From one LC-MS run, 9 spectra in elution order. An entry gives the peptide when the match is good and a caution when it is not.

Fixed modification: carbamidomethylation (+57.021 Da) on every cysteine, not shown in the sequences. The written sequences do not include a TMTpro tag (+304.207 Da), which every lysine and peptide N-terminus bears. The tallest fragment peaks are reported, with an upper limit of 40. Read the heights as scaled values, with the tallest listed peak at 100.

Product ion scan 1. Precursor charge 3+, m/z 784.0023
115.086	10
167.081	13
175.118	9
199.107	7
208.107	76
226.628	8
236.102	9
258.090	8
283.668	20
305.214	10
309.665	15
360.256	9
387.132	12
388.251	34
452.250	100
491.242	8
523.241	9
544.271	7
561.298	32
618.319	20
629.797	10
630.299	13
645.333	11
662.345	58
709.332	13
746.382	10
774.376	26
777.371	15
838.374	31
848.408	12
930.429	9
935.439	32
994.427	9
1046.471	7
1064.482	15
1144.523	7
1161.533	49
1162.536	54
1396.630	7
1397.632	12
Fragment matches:
y1 +R	175.118
y5	561.298
y6 +T	662.345
y7 +D	777.371
y8 +A	848.408
y9 +S	935.439
y10 +E	1064.482
y11 +P	1161.533
y12^2+ +P	629.797
b1 +M(ox)	452.250
b3 +PC	709.332
b4 +E	838.374
y5-17	544.271
y10-18	1046.471
b3-64	645.333
b4-64	774.376
b6-98	994.427
int TP	199.107
int PC	258.090
int PCE	387.132
tag ion	305.214
y12^2+ isotope	630.299
y11 isotope	1162.536
Possible sequences:
1. M(ox)PCESS(ph)PPESADTPTSTR, probability 75%
2. M(ox)PCES(ph)SPPESADTPTSTR, probability 20%
Same sequence; the site is what is uncertain.

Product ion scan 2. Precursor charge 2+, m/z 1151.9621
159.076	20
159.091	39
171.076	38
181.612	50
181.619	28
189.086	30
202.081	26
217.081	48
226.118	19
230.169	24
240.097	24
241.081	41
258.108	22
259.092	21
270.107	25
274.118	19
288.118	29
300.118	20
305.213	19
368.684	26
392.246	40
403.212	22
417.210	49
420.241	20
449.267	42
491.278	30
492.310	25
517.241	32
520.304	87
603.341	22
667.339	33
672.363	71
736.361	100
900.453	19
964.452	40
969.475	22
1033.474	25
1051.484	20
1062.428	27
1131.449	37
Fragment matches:
b1 +S	392.246
b2 +G	449.267
b3 +A	520.304
b4 +M(ox)	667.339
b7 +S(ph)PM	1062.428
y2-18	159.076
y3-18	288.118
b4-64	603.341
b5-98	736.361
b7-98	964.452
b8-98	1051.484
b8-18	1131.449
a3	492.310
int ST-18	171.076
int ST	189.086
int NS	202.081
int SE	217.081
int SW	274.118
imm. W	159.091
tag ion	305.213
Possible sequences:
1. SGAM(ox)S(ph)PMSWNSDASTSEAS, probability 90%

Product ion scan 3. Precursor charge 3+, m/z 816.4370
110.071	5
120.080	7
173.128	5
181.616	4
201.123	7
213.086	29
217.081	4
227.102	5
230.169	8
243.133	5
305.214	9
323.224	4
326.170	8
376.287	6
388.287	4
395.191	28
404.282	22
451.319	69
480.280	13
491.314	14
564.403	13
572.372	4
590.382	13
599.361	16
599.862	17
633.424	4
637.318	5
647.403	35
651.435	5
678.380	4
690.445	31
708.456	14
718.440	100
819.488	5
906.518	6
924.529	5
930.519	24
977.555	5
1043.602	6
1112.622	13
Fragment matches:
y1 +K	451.319
y2 +I	564.403
y3 +S	651.435
y4 +G	708.456
b1 +V	404.282
b2 +S	491.314
b3 +V	590.382
b4 +G	647.403
b5 +A	718.440
b7 +PD	930.519
b8 +L	1043.602
y3-18	633.424
y4-18	690.445
y5-18	819.488
y6-98	906.518
y7-98	977.555
b3-18	572.372
b9-18	1112.622
a1	376.287
int LS-28	173.128
int LS	201.123
int PD	213.086
int LE	243.133
int PDL	326.170
tag ion	305.214
Possible sequences:
1. VSVGAPDLSLEAS(ph)EGSIK, probability 45%
2. VSVGAPDLS(ph)LEASEGSIK, probability 45%
3. VSVGAPDLSLEASEGS(ph)IK, probability 5%
Same sequence; the site is what is uncertain.

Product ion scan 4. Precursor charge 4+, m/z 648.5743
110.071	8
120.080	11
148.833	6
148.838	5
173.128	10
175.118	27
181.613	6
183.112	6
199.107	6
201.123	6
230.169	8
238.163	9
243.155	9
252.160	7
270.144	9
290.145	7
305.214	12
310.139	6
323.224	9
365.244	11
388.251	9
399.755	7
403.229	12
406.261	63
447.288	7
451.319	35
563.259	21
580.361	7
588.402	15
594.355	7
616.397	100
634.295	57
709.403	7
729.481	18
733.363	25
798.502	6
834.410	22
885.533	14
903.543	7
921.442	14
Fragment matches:
y1 +R	175.118
y2 +D	290.145
y3 +I	403.229
y4 +C	563.259
y5 +A	634.295
y6 +V	733.363
y7 +T	834.410
y8 +S	921.442
b1 +T	406.261
b3 +PL	616.397
b4 +L	729.481
b6 +SS	903.543
b5-18	798.502
b6-18	885.533
a3	588.402
int LS-28	173.128
int LS-18	183.112
int LS	201.123
tag ion	305.214
Possible sequences:
1. TPLLSSLS(ph)ATSNNSTVACIDR, probability 35%
2. TPLLSSLSATS(ph)NNSTVACIDR, probability 25%
3. TPLLS(ph)SLSATSNNSTVACIDR, probability 25%
4. TPLLSSLSAT(ph)SNNSTVACIDR, probability 15%
Same sequence; the site is what is uncertain.

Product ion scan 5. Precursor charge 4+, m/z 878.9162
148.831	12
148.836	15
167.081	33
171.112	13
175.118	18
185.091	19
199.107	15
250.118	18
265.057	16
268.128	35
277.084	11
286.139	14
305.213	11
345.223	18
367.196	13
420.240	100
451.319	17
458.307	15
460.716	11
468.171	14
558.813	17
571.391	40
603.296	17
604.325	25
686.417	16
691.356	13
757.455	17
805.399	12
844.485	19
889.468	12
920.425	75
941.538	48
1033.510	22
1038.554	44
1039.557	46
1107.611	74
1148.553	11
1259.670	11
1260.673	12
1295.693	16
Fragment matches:
y1 +R	175.118
y3 +GL	345.223
y4 +L	458.307
y5 +L	571.391
y6 +D	686.417
y7 +A	757.455
y8 +S	844.485
y9 +P	941.538
y11^2+ +PS(ph)	603.296
b1 +D	420.240
b3 +PS	604.325
b4 +S	691.356
b5 +N	805.399
b6 +D	920.425
b7 +I	1033.510
y11-98	1107.611
y13-98	1295.693
int PS-18	167.081
int LG	171.112
int PS	185.091
int PT	199.107
int PS(ph)	265.057
int TPS-18	268.128
int M(ox)E	277.084
int TPS	286.139
tag ion	305.213
Possible sequences:
1. DPSSNDINGGM(ox)EPTPSTVSTPS(ph)PSADLLGLR, probability 99%

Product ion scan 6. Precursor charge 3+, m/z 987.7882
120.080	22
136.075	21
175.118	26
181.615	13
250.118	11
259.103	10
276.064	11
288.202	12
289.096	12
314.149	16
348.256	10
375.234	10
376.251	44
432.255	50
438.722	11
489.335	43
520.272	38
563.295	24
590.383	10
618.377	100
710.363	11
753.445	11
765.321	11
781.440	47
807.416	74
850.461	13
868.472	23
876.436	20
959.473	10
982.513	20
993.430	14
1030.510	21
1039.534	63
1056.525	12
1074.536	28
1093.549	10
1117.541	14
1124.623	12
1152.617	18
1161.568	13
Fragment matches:
y1 +R	175.118
y2 +L	288.202
y3 +S	375.234
y4 +G	432.255
y5 +M	563.295
y6 +F	710.363
y7 +P	807.416
b1 +A	376.251
b2 +L	489.335
b3 +E	618.377
b4 +Y	781.440
b5 +S	868.472
b6 +N	982.513
b7 +G	1039.534
b8 +I	1152.617
y8-98	876.436
y8-98^2+	438.722
y10-98	1074.536
y11-98	1161.568
y13-18^2+	765.321
b5-18	850.461
a1	348.256
a3	590.383
a4	753.445
a8	1124.623
int SNG	259.103
int DC	276.064
int CQ	289.096
imm. F	120.080
imm. Y	136.075
Possible sequences:
1. ALEYSNGIFDCQSPTS(ph)PFMGSLR, probability 98%

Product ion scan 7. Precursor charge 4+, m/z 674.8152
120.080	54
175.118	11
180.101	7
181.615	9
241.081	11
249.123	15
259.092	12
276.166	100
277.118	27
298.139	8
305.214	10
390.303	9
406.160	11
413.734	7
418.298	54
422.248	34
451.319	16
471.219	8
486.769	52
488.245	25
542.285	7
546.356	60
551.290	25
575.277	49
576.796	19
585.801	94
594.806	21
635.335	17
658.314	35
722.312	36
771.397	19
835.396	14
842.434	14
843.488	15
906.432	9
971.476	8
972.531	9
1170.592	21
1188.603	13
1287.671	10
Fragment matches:
y1 +R	175.118
y2 +T	276.166
y4 +PD	488.245
y5 +S	575.277
y6 +M(ox)	722.312
y7 +L	835.396
y8 +A	906.432
b1 +L	418.298
b2 +Q	546.356
y4-17	471.219
y6-64	658.314
y7-64	771.397
y8-64	842.434
y9-64	971.476
b5-98	843.488
b6-98	972.531
b8-98	1188.603
b9-98	1287.671
a1	390.303
int EE-18	241.081
int FE-28	249.123
int EE	259.092
int FE	277.118
int FEE	406.160
imm. F	120.080
tag ion	305.214
Possible sequences:
1. LQLS(ph)DEESVFEEALM(ox)SPDTR, probability 99%

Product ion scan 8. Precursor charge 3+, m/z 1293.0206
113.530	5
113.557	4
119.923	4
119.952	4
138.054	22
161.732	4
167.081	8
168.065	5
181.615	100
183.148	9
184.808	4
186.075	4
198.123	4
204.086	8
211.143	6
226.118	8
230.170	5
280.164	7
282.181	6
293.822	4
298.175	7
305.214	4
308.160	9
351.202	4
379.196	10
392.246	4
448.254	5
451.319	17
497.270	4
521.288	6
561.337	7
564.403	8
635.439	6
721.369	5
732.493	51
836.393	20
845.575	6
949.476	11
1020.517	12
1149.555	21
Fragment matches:
y1 +K	451.319
y2 +I	564.403
y3 +A	635.439
y4 +P	732.493
y5 +I	845.575
b1 +S	392.246
b2 +E	521.288
b4 +AE	721.369
b5 +D	836.393
b6 +L	949.476
b7 +A	1020.517
b8 +E	1149.555
int PLS-18	280.164
int APL	282.181
int PLS	298.175
int PLSQA	497.270
tag ion	305.214
Possible sequences:
1. SEAEDLAEPLSSTEGVAPLSQAPS(ph)PLAIPAIK, probability 65%
2. SEAEDLAEPLSSTEGVAPLS(ph)QAPSPLAIPAIK, probability 10%
3. SEAEDLAEPLS(ph)STEGVAPLSQAPSPLAIPAIK, probability 5%
4. SEAEDLAEPLSS(ph)TEGVAPLSQAPSPLAIPAIK, probability 5%
Same sequence; the site is what is uncertain.

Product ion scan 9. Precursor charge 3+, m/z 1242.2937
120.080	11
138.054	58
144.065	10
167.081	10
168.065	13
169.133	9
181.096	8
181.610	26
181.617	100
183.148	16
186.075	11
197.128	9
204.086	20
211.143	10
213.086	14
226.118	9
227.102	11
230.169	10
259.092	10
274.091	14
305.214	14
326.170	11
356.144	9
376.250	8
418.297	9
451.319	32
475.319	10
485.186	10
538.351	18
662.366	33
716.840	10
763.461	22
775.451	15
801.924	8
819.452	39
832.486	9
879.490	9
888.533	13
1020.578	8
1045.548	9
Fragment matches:
y1 +K	451.319
y2 +S	538.351
y5 +PGA	763.461
b1 +L	418.297
b3 +ED	662.366
b4 +I	775.451
b5 +L	888.533
y6-98	832.486
int PGA	226.118
int DPL	326.170
tag ion	305.214
Possible sequences:
1. LEDILMDDTLS(ph)PVGVTDPLLSSVS(ph)PGASK, probability 35%
2. LEDILMDDTLSPVGVTDPLLS(ph)SVS(ph)PGASK, probability 15%
3. LEDILMDDTLSPVGVTDPLLSS(ph)VS(ph)PGASK, probability 15%
4. LEDILMDDT(ph)LSPVGVTDPLLSSVS(ph)PGASK, probability 15%
Same sequence; the site is what is uncertain.

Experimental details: The biological source of the sample is Homo sapiens. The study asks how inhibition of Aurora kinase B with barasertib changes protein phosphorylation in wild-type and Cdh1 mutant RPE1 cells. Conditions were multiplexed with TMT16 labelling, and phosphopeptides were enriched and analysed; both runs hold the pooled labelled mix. Sample details: strain: RPE1; material: cells; tmt mix: wild type and Cdh1 mutant, barasertib and untreated. The peptides result from digestion with trypsin. Instrument: Orbitrap Eclipse; fragmentation: HCD.